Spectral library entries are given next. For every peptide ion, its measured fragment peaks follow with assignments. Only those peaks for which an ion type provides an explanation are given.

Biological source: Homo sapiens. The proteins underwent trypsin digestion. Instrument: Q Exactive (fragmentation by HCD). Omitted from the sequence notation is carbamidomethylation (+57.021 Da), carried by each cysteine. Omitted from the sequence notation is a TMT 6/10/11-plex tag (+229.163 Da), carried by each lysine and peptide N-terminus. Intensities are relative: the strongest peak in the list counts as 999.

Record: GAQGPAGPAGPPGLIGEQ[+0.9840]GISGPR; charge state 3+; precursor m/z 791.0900
mz 101.071 | y 117 | annotation imm(Q)
mz 102.055 | y 108 | annotation imm(E)
mz 158.092 | y 72 | annotation y1-NH3
mz 175.119 | y 361 | annotation y1
mz 226.118 | y 171 | annotation internal GPA
mz 230.170 | y 999 | annotation whole tag
mz 252.134 | y 128 | annotation internal GPP
mz 255.145 | y 81 | annotation y2-NH3
mz 268.165 | y 98 | annotation internal PGL
mz 287.191 | y 77 | annotation b1
mz 330.233 | y 64 | annotation a2
mz 358.229 | y 110 | annotation b2
mz 416.228 | y 68 | annotation y4
mz 486.287 | y 180 | annotation b3
mz 543.306 | y 280 | annotation b4
mz 586.332 | y 100 | annotation y6
mz 683.401 | y 97 | annotation a6
mz 689.869 | y 131 | annotation y14 2+
mz 711.397 | y 187 | annotation b6
mz 715.371 | y 73 | annotation y7
mz 768.420 | y 518 | annotation b7
mz 901.437 | y 237 | annotation y9
mz 936.511 | y 120 | annotation b9
mz 993.531 | y 185 | annotation b10
mz 1014.520 | y 126 | annotation y10
mz 1281.683 | y 123 | annotation y13
Chance of being right: 0.99

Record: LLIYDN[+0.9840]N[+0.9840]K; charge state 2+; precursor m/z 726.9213
mz 136.076 | y 119 | annotation imm(Y)
mz 230.170 | y 999 | annotation whole tag
mz 315.259 | y 208 | annotation a1
mz 343.254 | y 412 | annotation b1
mz 376.276 | y 465 | annotation y1
mz 428.343 | y 55 | annotation a2
mz 456.338 | y 381 | annotation b2
mz 491.303 | y 367 | annotation y2
mz 541.429 | y 24 | annotation a3
mz 569.422 | y 171 | annotation b3
mz 606.329 | y 195 | annotation y3
mz 721.355 | y 56 | annotation y4
mz 732.486 | y 34 | annotation b4
mz 847.512 | y 84 | annotation b5
mz 884.419 | y 69 | annotation y5
mz 962.541 | y 64 | annotation b6
mz 997.502 | y 39 | annotation y6
mz 1077.564 | y 24 | annotation b7
mz 1110.589 | y 31 | annotation y7
Chance of being right: 0.99